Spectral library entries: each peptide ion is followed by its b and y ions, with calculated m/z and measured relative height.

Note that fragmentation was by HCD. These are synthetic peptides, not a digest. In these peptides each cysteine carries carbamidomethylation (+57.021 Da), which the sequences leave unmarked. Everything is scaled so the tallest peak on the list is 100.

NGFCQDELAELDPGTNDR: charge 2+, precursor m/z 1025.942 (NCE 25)
mass=172.072;height=2[b2] mass=175.119;height=3[y1] mass=319.140;height=10[b3] mass=404.189;height=4[y3] mass=479.171;height=3[b4]
mass=562.258;height=3[y5] mass=607.229;height=3[b5] mass=659.311;height=100[y6] mass=722.256;height=4[b6] mass=774.338;height=28[y7]
mass=851.299;height=7[b7] mass=866.876;height=3[y15²⁺] mass=887.422;height=16[y8] mass=964.383;height=7[b8] mass=1016.464;height=27[y9]
mass=1035.420;height=7[b9] mass=1087.501;height=24[y10] mass=1164.463;height=6[b10] mass=1200.585;height=12[y11] mass=1277.547;height=5[b11]
mass=1329.628;height=6[y12] mass=1392.574;height=15[b12] mass=1444.655;height=8[y13] mass=1572.714;height=5[y14] mass=1732.744;height=5[y15]

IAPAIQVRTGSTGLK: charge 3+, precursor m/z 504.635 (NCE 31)
mass=147.113;height=10[y1] mass=185.128;height=18[b2] mass=260.197;height=1[y2] mass=282.181;height=3[b3] mass=317.218;height=1[y3]
mass=410.238;height=3[y8²⁺] mass=459.772;height=3[y9²⁺] mass=523.801;height=10[y10²⁺] mass=580.343;height=37[y11²⁺] mass=615.862;height=51[y12²⁺]
mass=663.367;height=1[y7] mass=664.388;height=100[y13²⁺] mass=699.907;height=13[y14²⁺] mass=918.537;height=1[y9] mass=1046.595;height=3[y10]

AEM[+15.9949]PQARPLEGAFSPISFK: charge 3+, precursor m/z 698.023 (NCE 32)
mass=147.113;height=8[y1] mass=201.087;height=20[b2] mass=294.181;height=9[y2] mass=296.179;height=1[y5²⁺] mass=348.122;height=12[b3]
mass=381.213;height=18[y3] mass=591.350;height=16[y5] mass=678.382;height=8[y6] mass=724.898;height=4[y13²⁺] mass=760.417;height=10[y14²⁺]
mass=800.372;height=1[b7] mass=824.446;height=10[y15²⁺] mass=825.451;height=5[y7] mass=872.973;height=100[y16²⁺] mass=896.488;height=2[y8]
mass=946.490;height=7[y17²⁺] mass=953.509;height=6[y9] mass=1082.552;height=2[y10] mass=1292.688;height=3[y12]

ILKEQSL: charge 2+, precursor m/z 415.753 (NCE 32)
mass=132.102;height=37[y1] mass=219.134;height=27[y2] mass=227.175;height=18[b2] mass=347.193;height=17[y3] mass=604.330;height=100[y5]
mass=612.372;height=5[b5] mass=699.404;height=12[b6] mass=717.414;height=66[y6]